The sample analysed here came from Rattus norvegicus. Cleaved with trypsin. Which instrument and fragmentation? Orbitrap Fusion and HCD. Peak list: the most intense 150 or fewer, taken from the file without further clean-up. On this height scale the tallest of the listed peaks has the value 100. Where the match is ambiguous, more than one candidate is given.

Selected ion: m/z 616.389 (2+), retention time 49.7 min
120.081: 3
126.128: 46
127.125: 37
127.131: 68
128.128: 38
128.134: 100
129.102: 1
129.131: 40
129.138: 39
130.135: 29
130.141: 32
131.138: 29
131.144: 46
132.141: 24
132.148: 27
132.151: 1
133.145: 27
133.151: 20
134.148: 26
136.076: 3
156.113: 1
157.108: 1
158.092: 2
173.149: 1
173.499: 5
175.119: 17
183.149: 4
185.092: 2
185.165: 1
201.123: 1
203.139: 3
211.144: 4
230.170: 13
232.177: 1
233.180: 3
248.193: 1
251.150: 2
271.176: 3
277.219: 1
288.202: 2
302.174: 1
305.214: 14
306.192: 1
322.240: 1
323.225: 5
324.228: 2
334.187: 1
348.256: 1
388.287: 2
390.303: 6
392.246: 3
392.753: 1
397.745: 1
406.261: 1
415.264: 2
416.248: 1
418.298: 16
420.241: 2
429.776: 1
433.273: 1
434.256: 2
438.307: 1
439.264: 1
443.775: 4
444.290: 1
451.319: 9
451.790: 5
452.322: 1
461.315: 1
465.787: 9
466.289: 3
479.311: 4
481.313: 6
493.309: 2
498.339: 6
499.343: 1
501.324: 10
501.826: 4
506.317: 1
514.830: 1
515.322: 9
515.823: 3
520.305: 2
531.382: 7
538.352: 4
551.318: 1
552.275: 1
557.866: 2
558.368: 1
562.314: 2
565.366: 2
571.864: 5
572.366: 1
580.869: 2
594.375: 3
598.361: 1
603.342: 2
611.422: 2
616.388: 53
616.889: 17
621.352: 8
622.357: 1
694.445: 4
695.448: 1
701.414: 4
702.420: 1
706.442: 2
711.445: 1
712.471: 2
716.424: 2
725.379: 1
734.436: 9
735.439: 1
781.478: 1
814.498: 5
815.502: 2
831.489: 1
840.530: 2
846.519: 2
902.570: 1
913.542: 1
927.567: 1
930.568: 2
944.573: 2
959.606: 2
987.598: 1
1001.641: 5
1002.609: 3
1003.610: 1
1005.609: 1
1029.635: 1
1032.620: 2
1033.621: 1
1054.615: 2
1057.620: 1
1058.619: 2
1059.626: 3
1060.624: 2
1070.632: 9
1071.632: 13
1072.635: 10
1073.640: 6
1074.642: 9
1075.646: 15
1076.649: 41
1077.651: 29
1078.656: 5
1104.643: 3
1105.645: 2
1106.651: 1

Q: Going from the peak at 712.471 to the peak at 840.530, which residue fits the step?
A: The gap is 128.059, which matches glutamine (Q), residue mass 128.059.

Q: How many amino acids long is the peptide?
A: 8 residues in total.

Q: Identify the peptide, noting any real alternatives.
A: (+304.21)-SQTLPIIR
Reliability: 0.99

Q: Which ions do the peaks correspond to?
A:
tag reporter	126.128
tag reporter	127.125
tag reporter	127.131
tag reporter	128.128
tag reporter	128.134
tag reporter	129.131
tag reporter	129.138
tag reporter	130.135
tag reporter	130.141
tag reporter	131.138
tag reporter	131.144
tag reporter	132.141
tag reporter	132.148
tag reporter	132.151
tag reporter	133.145
tag reporter	133.151
tag reporter	134.148
y1-H2O	157.108
y1-NH3	158.092
y1	175.119
y2-NH3	271.176
y2	288.202
tag ion	305.214
b1	392.246
y4-NH3	481.313
y4	498.339
y4 13C	499.343
b2	520.305
b3-H2O	603.342
y5	611.422
precursor^2	616.388
precursor^2 13C	616.889
b3	621.352
b3 13C	622.357
a4	706.442
y6	712.471
b4-H2O	716.424
b4	734.436
b4 13C	735.439
b5	831.489
y7	840.530
b6	944.573

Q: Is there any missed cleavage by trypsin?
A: No missed cleavages.

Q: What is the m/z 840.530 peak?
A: The peak at m/z 840.530 belongs to y7, i.e. the last 7 residues (QTLPIIR), charge 1+.

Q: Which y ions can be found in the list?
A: y1, y2, y4, y5, y6 and y7.